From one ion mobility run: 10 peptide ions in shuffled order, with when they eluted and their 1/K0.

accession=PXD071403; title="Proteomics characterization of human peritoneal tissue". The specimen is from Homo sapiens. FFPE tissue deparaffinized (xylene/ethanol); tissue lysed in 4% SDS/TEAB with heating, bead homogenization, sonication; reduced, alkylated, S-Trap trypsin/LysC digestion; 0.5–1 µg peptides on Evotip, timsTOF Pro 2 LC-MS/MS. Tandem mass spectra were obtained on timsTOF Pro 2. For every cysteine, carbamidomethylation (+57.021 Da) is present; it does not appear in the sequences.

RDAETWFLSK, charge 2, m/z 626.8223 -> 1/K0 0.913, RT 57.6 min
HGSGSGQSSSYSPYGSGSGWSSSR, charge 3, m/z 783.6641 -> 1/K0 0.903, RT 35.6 min
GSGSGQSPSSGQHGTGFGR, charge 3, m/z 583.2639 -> 1/K0 0.802, RT 17.9 min
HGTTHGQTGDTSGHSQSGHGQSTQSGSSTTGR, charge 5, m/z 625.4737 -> 1/K0 0.886, RT 6.9 min
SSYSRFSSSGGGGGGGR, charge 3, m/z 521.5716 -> 1/K0 0.792, RT 20.1 min
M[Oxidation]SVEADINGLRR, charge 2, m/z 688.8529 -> 1/K0 1.011, RT 43.7 min
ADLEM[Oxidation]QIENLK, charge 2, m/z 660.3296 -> 1/K0 0.964, RT 67.9 min
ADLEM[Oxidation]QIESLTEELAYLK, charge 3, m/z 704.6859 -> 1/K0 0.960, RT 87.0 min
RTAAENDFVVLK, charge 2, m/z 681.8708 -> 1/K0 0.984, RT 44.5 min
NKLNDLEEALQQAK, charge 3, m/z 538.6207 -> 1/K0 0.843, RT 69.4 min